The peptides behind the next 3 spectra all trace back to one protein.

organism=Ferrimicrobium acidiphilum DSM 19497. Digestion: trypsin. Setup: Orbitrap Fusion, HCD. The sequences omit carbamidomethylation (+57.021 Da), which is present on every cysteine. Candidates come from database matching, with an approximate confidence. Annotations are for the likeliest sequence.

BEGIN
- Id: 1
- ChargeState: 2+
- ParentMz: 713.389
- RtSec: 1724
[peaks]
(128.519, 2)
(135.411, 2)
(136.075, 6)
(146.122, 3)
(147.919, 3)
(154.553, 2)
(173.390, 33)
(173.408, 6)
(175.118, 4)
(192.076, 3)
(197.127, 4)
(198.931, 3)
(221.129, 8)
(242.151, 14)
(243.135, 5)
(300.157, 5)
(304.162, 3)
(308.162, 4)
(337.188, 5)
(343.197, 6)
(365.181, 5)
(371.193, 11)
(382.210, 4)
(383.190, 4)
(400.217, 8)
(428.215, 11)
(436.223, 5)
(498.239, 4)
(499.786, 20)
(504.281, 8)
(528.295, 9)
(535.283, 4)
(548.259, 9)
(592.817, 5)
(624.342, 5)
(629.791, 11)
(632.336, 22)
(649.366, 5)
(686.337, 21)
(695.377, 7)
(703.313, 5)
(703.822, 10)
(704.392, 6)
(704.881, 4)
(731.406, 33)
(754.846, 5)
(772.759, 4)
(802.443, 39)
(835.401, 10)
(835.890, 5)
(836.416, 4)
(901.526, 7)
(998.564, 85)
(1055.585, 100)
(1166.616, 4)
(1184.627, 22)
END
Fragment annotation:
175.118 → y1
304.162 → y2
504.281 → y4
632.336 → y5
731.406 → y6
802.443 → y7
998.564 → y9
499.786 → y9(2+)
1055.585 → y10
528.295 → y10(2+)
1184.627 → y11
592.817 → y11(2+)
649.366 → y12(2+)
242.151 → b3
371.193 → b4
428.215 → b5
624.342 → b7
695.377 → b8
1166.616 → y11-H2O
343.197 → a4
400.217 → a5
704.392 → prec-H2O(2+)
704.881 → prec-NH3(2+)
197.127 → int PV
243.135 → int LE
300.157 → int GLE
Match: AGLEGPVAVQTVER
Chance of being right: 99%

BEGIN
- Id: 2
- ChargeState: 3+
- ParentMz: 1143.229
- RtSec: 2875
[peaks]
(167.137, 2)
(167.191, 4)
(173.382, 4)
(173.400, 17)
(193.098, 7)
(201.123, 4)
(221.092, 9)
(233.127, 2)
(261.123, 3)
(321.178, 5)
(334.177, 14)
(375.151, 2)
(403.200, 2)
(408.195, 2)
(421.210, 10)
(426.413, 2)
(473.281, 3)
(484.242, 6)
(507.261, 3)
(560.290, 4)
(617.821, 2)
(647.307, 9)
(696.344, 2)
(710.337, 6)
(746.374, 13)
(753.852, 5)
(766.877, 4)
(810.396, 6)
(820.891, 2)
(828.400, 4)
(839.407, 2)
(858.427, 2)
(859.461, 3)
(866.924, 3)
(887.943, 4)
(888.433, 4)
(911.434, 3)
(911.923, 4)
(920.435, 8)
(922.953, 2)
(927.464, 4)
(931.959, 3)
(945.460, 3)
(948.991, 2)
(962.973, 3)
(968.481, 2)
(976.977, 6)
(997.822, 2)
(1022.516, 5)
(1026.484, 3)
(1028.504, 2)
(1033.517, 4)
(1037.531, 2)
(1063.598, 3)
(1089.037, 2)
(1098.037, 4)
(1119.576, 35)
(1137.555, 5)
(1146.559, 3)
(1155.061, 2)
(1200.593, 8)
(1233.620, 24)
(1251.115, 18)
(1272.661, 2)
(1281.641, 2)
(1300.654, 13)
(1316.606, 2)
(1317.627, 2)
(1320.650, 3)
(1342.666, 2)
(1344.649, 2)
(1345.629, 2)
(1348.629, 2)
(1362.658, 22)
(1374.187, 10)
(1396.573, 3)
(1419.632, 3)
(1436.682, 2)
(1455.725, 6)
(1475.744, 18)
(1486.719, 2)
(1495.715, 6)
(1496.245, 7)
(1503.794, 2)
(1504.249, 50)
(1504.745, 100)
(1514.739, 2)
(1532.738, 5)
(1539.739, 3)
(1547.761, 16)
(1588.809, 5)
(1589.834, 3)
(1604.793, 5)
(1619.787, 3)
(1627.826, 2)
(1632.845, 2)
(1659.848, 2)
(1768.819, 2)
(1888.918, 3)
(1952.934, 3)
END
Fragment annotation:
321.178 → y3
484.242 → y4
647.307 → y5
746.374 → y6
859.461 → y7
1022.516 → y8
1119.576 → y9
560.290 → y9(2+)
1233.620 → y10
1362.658 → y11
1475.744 → y12
1037.531 → y17(2+)
1200.593 → y20(2+)
1251.115 → y21(2+)
1300.654 → y22(2+)
1374.187 → y23(2+)
1455.725 → y24(2+)
1504.249 → y25(2+)
1547.761 → y26(2+)
221.092 → b2
334.177 → b3
421.210 → b4
828.400 → b7
927.464 → b8
1028.504 → b9
1768.819 → b15
920.435 → b16(2+)
1952.934 → b17
976.977 → b17(2+)
1033.517 → b18(2+)
1098.037 → b19(2+)
1155.061 → b20(2+)
1344.649 → y11-H2O
1345.629 → y11-NH3
1495.715 → y25-NH3(2+)
403.200 → b4-H2O
911.434 → b16-H2O(2+)
911.923 → b16-NH3(2+)
1089.037 → b19-H2O(2+)
1146.559 → b20-NH3(2+)
193.098 → a2
1137.555 → prec-NH3(3+)
201.123 → int LS
233.127 → int PY-CO
261.123 → int PY
408.195 → int PYF
473.281 → int PYIV
507.261 → int PYFV
1504.745 → y25(2+) iso1
Match: GYLSPYFVTNPDRQ(deam)EAILENPYIVYYSSK
Chance of being right: 90%
Not ruled out: GYLSPYFVTN(deam)PDRQEAILENPYIVYYSSK, 5%
Too few site-determining ions to place the modification firmly.

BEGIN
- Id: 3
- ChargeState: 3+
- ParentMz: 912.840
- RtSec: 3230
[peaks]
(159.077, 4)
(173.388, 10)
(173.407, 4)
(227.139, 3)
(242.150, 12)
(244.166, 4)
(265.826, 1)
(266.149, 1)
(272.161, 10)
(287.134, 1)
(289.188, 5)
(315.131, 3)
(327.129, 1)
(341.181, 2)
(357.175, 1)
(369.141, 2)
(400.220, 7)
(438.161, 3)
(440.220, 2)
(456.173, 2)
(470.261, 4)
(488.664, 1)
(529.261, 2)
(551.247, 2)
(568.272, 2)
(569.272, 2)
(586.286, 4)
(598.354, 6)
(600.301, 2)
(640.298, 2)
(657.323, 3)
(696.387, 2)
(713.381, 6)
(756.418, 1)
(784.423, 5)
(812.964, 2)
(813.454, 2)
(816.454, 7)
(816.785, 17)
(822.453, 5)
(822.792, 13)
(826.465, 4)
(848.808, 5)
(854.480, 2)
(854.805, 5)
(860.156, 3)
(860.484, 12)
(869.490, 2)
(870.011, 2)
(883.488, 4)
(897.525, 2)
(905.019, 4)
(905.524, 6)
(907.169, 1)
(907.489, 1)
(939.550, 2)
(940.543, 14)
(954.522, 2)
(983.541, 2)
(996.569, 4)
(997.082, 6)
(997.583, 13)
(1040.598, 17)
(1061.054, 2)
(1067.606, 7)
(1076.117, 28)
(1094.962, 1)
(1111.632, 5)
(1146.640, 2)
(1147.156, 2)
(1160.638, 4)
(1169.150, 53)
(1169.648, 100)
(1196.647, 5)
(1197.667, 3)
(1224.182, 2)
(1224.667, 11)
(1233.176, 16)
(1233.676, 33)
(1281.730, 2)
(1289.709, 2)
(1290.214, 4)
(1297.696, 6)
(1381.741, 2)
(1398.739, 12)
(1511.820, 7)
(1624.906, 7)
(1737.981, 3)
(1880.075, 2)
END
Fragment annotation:
244.166 → y2
470.261 → y4
598.354 → y5
713.381 → y6
784.423 → y7
883.488 → y8
996.569 → y9
1067.606 → y10
1196.647 → y11
1297.696 → y12
1398.739 → y13
1511.820 → y14
756.418 → y14(2+)
1624.906 → y15
812.964 → y15(2+)
1737.981 → y16
905.019 → y17(2+)
1880.075 → y18
940.543 → y18(2+)
997.082 → y19(2+)
1040.598 → y20(2+)
1076.117 → y21(2+)
1111.632 → y22(2+)
1169.150 → y23(2+)
1233.176 → y24(2+)
822.453 → y24(3+)
1289.709 → y25(2+)
159.077 → b2
272.161 → b3
400.220 → b4
586.286 → b6
657.323 → b7
227.139 → y2-NH3
1160.638 → y23-NH3(2+)
1224.182 → y24-H2O(2+)
1224.667 → y24-NH3(2+)
568.272 → b6-H2O
640.298 → b7-NH3
907.169 → prec-NH3(3+)
242.150 → int LQ
315.131 → int QN(deam)A
341.181 → int DKP
357.175 → int LQN(deam)
822.792 → y24(3+) iso1
905.524 → y17(2+) iso1
997.583 → y19(2+) iso1
1169.648 → y23(2+) iso1
1233.676 → y24(2+) iso1
1290.214 → y25(2+) iso1
Match: SALQN(deam)AASIAALLLTTEALVADKPEPK
Chance of being right: 98%

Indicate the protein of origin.
Chaperonin GroEL (groEL2, A0A0D8FX83).

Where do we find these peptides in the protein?
GYLSPYFVTNPDRQEAILENPYIVYYSSK (196-224), AGLEGPVAVQTVER (457-470), SALQNAASIAALLLTTEALVADKPEPK (501-527).

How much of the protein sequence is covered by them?
The covered part amounts to 70 of 550 residues (13%).